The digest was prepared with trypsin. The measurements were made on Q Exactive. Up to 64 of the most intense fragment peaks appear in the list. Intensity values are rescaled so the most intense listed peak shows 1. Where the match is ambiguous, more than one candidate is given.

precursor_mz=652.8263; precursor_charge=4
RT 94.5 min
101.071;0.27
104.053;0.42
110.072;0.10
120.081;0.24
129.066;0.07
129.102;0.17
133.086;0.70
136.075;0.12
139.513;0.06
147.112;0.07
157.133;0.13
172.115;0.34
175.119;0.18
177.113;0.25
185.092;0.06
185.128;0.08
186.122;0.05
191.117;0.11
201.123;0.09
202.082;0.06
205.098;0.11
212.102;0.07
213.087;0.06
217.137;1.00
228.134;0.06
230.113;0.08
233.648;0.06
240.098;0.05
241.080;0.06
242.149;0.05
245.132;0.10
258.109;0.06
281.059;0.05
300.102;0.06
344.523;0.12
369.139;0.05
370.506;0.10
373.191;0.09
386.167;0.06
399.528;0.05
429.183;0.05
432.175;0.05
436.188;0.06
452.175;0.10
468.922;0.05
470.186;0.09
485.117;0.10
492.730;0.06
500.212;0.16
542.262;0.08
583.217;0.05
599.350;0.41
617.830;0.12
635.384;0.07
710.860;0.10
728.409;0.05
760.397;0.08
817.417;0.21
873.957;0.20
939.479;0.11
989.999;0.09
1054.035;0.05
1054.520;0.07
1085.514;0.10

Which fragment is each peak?
101.071 is immonium Q | 104.053 is immonium M | 129.102 is y1-H2O | 147.112 is y1 | 217.137 is a2 | 245.132 is b2 | 373.191 is b3 | 386.167 is int(QEQ) | 617.830 is y11++ | 710.860 is y13++ | 760.397 is y14++ | 817.417 is y15++ | 873.957 is y16++ | 939.479 is y17++ | 989.999 is y18++ | 1054.035 is y19++

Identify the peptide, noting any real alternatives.
MIQEQTMLNVADNSGARRVMCIK 99%

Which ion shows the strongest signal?
m/z 217.137: a2, the first 2 residues (MI), charge 1+, minus CO.